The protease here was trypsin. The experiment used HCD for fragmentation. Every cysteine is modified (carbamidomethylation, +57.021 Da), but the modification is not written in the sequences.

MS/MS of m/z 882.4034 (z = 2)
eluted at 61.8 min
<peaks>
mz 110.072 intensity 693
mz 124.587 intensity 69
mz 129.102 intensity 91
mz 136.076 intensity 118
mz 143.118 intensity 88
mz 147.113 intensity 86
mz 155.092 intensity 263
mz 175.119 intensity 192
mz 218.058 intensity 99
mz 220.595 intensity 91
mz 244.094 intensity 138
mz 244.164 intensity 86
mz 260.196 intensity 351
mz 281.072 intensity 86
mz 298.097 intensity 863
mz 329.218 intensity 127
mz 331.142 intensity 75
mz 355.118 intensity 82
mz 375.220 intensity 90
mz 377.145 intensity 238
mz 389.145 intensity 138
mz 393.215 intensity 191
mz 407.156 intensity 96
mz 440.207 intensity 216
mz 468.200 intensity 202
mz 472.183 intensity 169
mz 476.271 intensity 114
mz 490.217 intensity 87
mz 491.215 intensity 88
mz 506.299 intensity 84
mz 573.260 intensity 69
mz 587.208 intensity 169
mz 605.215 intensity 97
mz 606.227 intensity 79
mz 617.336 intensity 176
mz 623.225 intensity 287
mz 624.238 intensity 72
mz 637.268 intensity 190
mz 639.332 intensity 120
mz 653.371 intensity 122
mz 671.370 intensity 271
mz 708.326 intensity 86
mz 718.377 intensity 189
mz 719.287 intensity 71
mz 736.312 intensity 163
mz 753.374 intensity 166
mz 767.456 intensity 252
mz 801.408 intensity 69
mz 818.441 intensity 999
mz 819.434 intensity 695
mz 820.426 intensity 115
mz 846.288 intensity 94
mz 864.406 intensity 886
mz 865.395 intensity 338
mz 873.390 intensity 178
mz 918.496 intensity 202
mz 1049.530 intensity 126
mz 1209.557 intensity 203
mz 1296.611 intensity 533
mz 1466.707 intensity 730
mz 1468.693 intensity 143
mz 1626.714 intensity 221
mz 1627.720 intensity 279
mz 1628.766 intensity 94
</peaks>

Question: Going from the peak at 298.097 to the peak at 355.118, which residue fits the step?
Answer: Gap: 57.021 | Match: glycine (G) | Residue mass: 57.021

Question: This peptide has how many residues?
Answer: Residue count: 16.

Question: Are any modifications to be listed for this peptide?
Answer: No.

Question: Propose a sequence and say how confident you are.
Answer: HCGISCMVTTGGTNLR
Probability: 99%

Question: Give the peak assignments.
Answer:
* 298.097 = b2
* 1466.707 = y14
* 819.434 = y8
* 110.072 = immonium H
* 1296.611 = y12
* 1627.720 = y15 isotope
* 1626.714 = y15
* 440.207 = a4
* 1209.557 = y11
* 468.200 = b4
* 918.496 = y9
* 175.119 = y1
* 718.377 = y7
* 873.390 = precursor-H2O++
* 617.336 = y6
* 1049.530 = y10
* 355.118 = b3
* 331.142 = int(CGI)
* 801.408 = y8-H2O

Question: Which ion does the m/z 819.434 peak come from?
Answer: m/z 819.434 is assigned as y8, that is, the last 8 residues (TTGGTNLR), charge 1+.

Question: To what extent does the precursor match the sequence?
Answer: We calculate m/z 882.4029, so the error is +0.5 ppm.